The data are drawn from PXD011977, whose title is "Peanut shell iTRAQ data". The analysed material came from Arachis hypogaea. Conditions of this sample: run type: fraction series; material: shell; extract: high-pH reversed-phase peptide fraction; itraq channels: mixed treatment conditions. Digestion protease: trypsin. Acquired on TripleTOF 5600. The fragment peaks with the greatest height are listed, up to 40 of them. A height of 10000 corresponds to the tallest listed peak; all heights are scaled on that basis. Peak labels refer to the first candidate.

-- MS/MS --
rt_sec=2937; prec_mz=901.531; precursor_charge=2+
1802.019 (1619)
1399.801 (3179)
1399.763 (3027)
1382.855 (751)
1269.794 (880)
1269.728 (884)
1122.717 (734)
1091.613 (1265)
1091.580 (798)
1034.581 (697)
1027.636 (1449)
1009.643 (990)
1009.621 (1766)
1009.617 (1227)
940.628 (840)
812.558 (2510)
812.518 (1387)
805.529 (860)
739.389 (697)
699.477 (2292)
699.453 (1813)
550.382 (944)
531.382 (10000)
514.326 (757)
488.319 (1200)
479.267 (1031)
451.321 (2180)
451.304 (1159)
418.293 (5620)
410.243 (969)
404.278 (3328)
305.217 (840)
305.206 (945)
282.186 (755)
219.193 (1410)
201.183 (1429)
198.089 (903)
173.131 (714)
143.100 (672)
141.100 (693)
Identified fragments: 451.321 is y1 | 404.278 is b1 | 812.518 is b5-H2O
Rank 1: [iTRAQ8plex]-VDVVLNEFMK[iTRAQ8plex] - 60%; or other - 40%